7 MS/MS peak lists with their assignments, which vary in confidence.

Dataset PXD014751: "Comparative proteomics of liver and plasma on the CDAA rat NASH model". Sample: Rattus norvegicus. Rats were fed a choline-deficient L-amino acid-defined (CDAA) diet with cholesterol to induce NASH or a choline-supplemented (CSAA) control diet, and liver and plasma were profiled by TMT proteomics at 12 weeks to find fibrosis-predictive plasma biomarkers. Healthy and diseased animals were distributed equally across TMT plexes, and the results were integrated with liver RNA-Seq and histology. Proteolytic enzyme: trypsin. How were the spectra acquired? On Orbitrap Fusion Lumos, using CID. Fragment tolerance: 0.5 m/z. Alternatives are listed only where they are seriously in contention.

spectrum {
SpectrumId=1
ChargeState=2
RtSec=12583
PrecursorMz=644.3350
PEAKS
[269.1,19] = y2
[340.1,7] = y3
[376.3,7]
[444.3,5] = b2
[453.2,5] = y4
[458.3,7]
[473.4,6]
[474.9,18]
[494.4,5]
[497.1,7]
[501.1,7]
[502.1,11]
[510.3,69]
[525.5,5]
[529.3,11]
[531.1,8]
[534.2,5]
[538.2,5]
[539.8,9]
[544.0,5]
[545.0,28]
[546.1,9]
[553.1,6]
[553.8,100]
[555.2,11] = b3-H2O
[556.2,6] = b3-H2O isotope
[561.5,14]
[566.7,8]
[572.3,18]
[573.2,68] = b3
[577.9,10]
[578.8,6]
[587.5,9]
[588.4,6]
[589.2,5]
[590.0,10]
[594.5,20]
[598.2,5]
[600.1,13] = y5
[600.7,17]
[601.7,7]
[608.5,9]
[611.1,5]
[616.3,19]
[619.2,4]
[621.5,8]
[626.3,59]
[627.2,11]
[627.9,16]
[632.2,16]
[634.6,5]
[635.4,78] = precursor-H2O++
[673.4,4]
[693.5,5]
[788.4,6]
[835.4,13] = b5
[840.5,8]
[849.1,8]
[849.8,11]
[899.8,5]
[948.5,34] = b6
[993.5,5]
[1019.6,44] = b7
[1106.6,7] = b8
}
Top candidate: [TMT6plex]-ITEDFIASY
Estimated probability: 99%
PTMs: a TMT 6/10/11-plex tag on the N-terminus
Monoisotopic mass: 1286.6597 Da
Stretches of unproven order: I1-T2

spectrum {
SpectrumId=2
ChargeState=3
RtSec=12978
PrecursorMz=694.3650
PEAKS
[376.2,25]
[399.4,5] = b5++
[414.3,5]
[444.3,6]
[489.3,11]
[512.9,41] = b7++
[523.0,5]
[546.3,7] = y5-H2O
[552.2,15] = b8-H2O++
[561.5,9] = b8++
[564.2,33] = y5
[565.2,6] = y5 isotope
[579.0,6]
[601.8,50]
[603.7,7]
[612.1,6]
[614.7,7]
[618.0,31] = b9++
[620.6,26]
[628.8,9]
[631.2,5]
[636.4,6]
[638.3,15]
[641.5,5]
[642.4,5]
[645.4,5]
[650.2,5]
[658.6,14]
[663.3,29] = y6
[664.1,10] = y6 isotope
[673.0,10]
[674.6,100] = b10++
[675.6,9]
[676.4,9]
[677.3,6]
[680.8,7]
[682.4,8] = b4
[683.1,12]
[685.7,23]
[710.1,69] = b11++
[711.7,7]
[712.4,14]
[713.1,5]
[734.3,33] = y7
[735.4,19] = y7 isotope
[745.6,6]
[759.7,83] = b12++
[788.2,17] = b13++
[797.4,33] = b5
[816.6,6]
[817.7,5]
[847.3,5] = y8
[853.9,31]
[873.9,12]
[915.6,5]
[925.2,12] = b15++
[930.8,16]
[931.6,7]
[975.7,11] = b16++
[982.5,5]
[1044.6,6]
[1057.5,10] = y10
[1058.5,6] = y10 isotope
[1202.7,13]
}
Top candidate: [TMT6plex]-HLDSDLNPLLAVGNC[Carbamidomethyl]TL
Estimated probability: 99%
PTMs: a TMT 6/10/11-plex tag on the N-terminus and carbamidomethylation on C15
Monoisotopic mass: 2080.0826 Da
Stretches of unproven order: H1-S4, L6-N7, N14-C15

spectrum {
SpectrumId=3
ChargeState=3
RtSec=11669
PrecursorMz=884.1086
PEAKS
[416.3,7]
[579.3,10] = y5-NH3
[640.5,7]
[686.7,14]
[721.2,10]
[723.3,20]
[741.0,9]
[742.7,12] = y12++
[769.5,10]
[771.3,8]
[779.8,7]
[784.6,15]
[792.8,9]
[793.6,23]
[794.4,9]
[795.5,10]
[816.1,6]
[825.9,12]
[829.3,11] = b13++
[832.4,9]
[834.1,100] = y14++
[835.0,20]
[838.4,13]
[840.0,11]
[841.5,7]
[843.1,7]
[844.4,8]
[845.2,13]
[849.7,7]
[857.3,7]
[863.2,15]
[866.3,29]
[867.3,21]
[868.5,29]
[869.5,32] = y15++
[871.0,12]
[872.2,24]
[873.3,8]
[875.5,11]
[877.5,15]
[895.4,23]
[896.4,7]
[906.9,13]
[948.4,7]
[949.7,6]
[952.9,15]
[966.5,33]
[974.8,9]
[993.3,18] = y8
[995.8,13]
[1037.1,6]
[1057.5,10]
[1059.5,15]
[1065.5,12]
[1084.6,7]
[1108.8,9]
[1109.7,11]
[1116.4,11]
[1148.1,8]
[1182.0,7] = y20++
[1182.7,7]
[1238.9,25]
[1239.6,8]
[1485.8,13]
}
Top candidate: [TMT6plex]-GTFTDC[Carbamidomethyl]ALANM[Oxidation]TQQIRQHVGR at M+1
Estimated probability: 50%
Other contenders: [TMT6plex]-EEEQATETQPIVYAPISASSASI (prob. 10%)

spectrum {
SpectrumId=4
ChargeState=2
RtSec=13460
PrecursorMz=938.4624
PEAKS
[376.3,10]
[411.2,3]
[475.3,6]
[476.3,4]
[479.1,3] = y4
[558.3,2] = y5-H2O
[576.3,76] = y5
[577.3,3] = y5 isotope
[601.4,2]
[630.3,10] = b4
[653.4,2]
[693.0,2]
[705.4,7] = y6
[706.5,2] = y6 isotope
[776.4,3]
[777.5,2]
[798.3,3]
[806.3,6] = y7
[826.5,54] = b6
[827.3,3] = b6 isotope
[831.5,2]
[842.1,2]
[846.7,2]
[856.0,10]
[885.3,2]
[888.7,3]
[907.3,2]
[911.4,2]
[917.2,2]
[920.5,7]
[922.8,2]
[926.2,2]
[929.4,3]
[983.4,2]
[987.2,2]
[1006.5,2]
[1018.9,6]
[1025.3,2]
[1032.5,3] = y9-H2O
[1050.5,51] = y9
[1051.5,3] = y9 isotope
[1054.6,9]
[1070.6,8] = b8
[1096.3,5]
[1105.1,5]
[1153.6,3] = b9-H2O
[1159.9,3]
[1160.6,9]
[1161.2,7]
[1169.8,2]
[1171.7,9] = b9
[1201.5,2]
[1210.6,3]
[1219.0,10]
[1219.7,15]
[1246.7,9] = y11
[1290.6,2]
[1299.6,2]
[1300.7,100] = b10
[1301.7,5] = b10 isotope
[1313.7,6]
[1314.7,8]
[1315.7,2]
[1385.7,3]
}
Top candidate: [TMT6plex]-DVGEPVPFTEPPESF
Estimated probability: 90%
PTMs: a TMT 6/10/11-plex tag on the N-terminus
Monoisotopic mass: 1874.9141 Da
Stretches of unproven order: D1-E4, P5-V6, P7-F8, P12-F15

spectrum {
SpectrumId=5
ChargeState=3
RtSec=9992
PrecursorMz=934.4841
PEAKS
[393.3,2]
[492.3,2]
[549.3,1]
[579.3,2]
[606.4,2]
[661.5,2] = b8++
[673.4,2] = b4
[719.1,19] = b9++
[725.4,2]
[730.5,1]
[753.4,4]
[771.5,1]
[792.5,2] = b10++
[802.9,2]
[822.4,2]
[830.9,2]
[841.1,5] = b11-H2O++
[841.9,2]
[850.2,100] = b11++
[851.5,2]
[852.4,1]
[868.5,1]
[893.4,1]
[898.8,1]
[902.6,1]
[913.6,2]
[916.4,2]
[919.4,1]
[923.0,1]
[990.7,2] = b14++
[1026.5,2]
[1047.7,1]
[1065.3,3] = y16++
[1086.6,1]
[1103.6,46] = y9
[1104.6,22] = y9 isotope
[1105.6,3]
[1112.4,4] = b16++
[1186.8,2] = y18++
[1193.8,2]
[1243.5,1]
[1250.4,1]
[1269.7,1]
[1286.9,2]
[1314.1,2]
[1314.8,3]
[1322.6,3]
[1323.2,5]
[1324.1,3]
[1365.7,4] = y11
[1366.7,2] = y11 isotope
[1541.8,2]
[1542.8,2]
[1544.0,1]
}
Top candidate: [TMT6plex]-SINEGYAK[TMT6plex]DFDPAINEYIQR
Estimated probability: 99%
PTMs: a TMT 6/10/11-plex tag on the N-terminus and a TMT 6/10/11-plex tag on K8
Monoisotopic mass: 2800.4438 Da
Stretches of unproven order: S1-I2, N3-E4, G5-K8, P12-I14, N15-E16, Y17-R20

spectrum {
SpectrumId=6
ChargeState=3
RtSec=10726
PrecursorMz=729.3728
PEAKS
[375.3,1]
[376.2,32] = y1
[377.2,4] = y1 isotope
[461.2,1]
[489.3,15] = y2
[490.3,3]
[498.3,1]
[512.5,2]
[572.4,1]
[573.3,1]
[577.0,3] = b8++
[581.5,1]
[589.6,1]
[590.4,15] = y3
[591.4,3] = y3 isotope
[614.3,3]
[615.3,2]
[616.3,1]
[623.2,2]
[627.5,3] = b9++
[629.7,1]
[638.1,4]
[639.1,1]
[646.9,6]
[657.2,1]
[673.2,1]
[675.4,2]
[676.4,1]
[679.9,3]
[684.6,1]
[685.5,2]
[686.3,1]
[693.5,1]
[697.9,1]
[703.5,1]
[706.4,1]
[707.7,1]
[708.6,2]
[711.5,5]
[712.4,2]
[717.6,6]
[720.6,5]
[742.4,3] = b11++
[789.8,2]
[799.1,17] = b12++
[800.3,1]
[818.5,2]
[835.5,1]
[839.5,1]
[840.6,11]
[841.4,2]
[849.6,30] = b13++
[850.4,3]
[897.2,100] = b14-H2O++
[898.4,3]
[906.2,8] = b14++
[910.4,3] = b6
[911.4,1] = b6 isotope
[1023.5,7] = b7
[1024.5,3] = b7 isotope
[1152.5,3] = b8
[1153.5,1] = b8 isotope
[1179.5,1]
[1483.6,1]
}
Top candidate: [TMT6plex]-N[Deamidated]YTDDAIETDDLTIK[TMT6plex]
Estimated probability: 85%
PTMs: a TMT 6/10/11-plex tag on the N-terminus, deamidation on N1 and a TMT 6/10/11-plex tag on K15
Monoisotopic mass: 2185.1044 Da
Stretches of unproven order: N1-A6

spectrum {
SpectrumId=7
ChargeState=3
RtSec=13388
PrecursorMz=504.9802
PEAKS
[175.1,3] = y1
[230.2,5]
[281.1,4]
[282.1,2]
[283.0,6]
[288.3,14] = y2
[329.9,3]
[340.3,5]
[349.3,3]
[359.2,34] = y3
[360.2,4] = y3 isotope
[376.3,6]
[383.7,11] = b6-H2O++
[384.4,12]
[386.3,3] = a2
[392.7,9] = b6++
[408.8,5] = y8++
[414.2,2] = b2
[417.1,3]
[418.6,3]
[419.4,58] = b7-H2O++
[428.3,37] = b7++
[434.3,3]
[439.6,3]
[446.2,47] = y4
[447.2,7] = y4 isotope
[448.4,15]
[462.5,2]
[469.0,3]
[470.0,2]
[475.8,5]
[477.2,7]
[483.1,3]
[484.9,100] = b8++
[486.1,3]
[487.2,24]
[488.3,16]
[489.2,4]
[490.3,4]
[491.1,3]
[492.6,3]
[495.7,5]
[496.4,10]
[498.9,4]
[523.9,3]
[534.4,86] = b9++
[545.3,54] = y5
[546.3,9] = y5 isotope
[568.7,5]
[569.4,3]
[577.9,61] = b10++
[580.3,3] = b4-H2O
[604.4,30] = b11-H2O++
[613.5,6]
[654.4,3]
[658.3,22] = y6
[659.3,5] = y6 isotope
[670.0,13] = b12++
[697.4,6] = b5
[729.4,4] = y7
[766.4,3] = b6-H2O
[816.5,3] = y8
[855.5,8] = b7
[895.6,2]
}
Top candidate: [TMT6plex]-ALPSVSALVSALR
Estimated probability: 99%
PTMs: a TMT 6/10/11-plex tag on the N-terminus
Monoisotopic mass: 1511.9238 Da
Stretches of unproven order: A1-L2, P3-V5